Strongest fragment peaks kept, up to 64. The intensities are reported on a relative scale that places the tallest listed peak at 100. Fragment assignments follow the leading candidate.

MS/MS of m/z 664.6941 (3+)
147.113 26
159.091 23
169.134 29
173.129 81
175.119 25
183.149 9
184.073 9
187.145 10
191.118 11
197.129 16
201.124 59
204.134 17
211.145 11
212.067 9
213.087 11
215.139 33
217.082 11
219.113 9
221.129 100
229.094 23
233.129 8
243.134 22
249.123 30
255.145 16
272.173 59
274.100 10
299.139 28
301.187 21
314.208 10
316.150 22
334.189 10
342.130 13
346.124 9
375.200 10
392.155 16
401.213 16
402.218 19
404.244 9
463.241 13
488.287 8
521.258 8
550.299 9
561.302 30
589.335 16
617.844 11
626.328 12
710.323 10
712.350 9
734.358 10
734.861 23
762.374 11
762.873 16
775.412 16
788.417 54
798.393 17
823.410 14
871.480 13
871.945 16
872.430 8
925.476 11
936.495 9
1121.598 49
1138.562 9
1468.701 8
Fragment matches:
  147.113 y1
  204.134 y2
  521.258 y5
  788.417 y8
  925.476 y9
  463.241 y9++
  1121.598 y11
  561.302 y11++
  617.844 y12++
  775.412 y15++
  201.124 b2
  314.208 b3
  871.480 b8
  316.150 y3-NH3
  173.129 a2
  334.189 int(PVH)
  346.124 int(ETD)
Candidate: SLLETDVLPVHPAVSTEGK (near certain, 99%)
Molecular formula: C88H146N22O30
Calculated mass: 1991.0575 Da
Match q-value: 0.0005
Source protein: Chondroitin sulfate synthase mig-22 (mig-22, P45895)
Location: 583-601
Species: Caenorhabditis elegans
Neutral mass: 1991.060 Da
Order taken from the database: S1-L2, T5-V7, P9-V10, P12-V14, S15-E17

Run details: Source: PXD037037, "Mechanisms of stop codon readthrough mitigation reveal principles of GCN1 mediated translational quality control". The study's record names Caenorhabditis elegans and Homo sapiens. Protease for the digest: trypsin. Acquisition: HCD on Q Exactive HF.